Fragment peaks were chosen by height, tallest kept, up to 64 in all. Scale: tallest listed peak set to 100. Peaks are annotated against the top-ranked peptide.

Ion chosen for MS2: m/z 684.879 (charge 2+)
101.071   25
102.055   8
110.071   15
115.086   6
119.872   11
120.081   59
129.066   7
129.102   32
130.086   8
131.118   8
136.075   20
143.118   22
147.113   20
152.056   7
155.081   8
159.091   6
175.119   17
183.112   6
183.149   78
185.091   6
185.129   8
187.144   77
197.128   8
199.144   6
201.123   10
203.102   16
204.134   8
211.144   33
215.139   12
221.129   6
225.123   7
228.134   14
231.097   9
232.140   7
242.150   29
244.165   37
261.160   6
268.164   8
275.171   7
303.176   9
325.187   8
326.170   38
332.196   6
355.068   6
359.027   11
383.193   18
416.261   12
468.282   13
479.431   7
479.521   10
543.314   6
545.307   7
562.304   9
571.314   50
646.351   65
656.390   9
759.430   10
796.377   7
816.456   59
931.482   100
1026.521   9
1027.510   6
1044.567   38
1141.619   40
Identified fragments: 175.119 (y1 +R) | 232.140 (y2 +G) | 303.176 (y3 +A) | 416.261 (y4 +L) | 545.307 (y5 +E) | 646.351 (y6 +T) | 759.430 (y7 +I) | 816.456 (y8 +G) | 931.482 (y9 +D) | 1044.567 (y10 +L) | 1141.619 (y11 +P) | 571.314 (y11++) | 228.134 (b3 +GGL) | 325.187 (b4 +P) | 562.304 (y11-H2O++) | 242.150 (LAG internal) | 268.164 (GLP internal) | 326.170 (PLD internal) | 383.193 (PLDG internal) | 102.055 (Imm-E)
Leading candidate: GGLPLDGITELAGR 99%
Formula: C59H101N17O20
Share of listed intensity explained: 44%
Backbone bonds with an ion: 11 of 13
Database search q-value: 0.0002
Protein's organism: Homo sapiens
Observed mass: 1367.743 Da

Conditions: The sample was taken from Homo sapiens. Digested with trypsin. Precursors were fragmented using HCD; instrument: Q Exactive.